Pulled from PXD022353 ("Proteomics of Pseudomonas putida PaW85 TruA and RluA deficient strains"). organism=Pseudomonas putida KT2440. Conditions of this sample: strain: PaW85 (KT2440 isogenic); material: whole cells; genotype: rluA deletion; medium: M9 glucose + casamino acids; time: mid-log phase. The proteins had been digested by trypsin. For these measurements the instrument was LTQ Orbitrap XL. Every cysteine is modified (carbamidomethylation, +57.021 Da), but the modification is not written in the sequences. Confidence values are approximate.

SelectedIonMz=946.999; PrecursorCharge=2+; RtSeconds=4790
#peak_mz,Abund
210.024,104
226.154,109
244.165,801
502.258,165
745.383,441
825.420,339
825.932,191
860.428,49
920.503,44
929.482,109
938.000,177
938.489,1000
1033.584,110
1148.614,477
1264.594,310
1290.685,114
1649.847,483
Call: RNTHQVALLDAATSGNPK - very likely
Chemical formula: C79H133N27O27; Explained intensity: 86%; Backbone bonds with an ion: 6 of 17; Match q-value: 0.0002; Neutral mass: 1891.983 Da; Residues the ladder does not order: R1-L8, S14-N16, P17-K18
Matched peaks:
ion	m/z
y2	244.165
y5	502.258
y8	745.383
b8	920.503
b9	1033.584
b10	1148.614
b12	1290.685
b16	1649.847
b16++	825.420
y2-H2O	226.154
y17-NH3++	860.428
p-H2O++	938.000
p-NH3++	938.489